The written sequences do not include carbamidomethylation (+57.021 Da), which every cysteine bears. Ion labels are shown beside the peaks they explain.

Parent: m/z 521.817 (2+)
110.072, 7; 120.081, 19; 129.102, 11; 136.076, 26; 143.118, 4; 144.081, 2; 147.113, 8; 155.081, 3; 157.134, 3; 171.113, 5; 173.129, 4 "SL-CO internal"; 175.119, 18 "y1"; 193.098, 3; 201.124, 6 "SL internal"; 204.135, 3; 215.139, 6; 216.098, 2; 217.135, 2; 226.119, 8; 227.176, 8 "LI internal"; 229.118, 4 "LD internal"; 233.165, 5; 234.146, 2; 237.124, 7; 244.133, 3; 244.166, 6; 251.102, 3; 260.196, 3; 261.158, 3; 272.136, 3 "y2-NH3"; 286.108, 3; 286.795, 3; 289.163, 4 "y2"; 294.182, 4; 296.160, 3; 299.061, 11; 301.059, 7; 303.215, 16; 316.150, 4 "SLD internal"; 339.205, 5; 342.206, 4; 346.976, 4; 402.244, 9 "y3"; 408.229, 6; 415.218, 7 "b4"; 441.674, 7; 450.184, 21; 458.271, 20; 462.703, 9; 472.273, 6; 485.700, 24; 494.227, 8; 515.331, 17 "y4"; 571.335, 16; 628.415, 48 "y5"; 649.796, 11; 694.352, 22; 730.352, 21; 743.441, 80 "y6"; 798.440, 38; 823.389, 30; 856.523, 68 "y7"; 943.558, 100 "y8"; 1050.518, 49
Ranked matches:
#1 VSLDLILNR (99%)
Elemental formula: C46H83N13O14
Explained intensity: 43%
Backbone bonds with an ion: 8 of 8
Observed mass: 1041.619 Da
Stretches of unproven order: none

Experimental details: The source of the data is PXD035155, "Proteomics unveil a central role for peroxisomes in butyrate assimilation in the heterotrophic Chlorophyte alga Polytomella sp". Sample source (organism): Polytomella sp. SAG 198.80. Recorded for this sample: strain: SAG 198.80; material: cells; medium: HBP medium with butyrate (1 gC/L); time: exponential growth phase. The peptides come from proteins digested with trypsin. What were the spectra measured on? Q Exactive HF.